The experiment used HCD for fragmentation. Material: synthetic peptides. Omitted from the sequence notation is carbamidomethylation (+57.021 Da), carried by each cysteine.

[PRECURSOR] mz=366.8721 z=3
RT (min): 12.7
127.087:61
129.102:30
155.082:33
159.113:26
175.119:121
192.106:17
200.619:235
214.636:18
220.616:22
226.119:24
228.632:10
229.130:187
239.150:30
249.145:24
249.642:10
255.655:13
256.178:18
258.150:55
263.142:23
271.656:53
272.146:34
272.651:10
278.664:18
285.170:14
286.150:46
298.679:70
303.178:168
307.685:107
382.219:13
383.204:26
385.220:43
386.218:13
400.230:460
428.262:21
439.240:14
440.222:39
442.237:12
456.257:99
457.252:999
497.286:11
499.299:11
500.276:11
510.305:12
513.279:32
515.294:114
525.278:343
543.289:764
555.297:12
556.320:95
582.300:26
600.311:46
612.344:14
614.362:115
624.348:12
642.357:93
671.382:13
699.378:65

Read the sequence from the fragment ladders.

Charge 3+ and m/z 366.8721 put the neutral mass of the precursor at 1097.594 Da.

Take water plus a proton (19.018) as the start and read the y series from the C-terminus:
y1 175.119: +156.101 = R
y2 303.178: +128.059 = Q
y3 400.230: +97.052 = P
y4 457.252: +57.022 = G
y5 556.320: +99.068 = V
Remaining mass between the last y ion and MH+: 542.28 = a gap, left open

Start at 1.007 (a proton) and follow the b series from the N-terminus:
b2 256.178: +255.171 = a gap that could be R + V
b3 385.220: +129.042 = E
b4 456.257: +71.037 = A
b5 543.289: +87.032 = S
b6 642.357: +99.068 = V
b7 699.378: +57.021 = G
End of the b ladder to MH+ - H2O: 381.21 = a gap, left open

These steps get as far as {255.171}EASVGPQR, leaving the gaps open.

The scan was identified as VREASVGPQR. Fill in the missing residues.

- VR: calculated 255.170, observed 255.171
Its calculated mass is 1097.594 Da, and the precursor gives 1097.594.

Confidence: 0.99
Ions assigned: int GP-CO (127.087), int GP (155.082), y1 (175.119), y3-NH3(2+) (192.106), y3(2+) (200.619), y4-NH3(2+) (220.616), int PQ (226.119), b4(2+) (228.632), y4(2+) (229.130), b2-NH3 (239.150), b2 (256.178), b5-H2O(2+) (263.142), b5(2+) (272.146), y5(2+) (278.664), y2-NH3 (286.150), y2 (303.178), y3-H2O (382.219), y3-NH3 (383.204), b3 (385.220), y3 (400.230), a4 (428.262), y4-H2O (439.240), y4-NH3 (440.222), b4 (456.257), y4 (457.252), y9(2+) (500.276), a5 (515.294), b5-H2O (525.278), b5 (543.289), y5 (556.320), a6 (614.362), b6-H2O (624.348), b6 (642.357), a7 (671.382), b7 (699.378)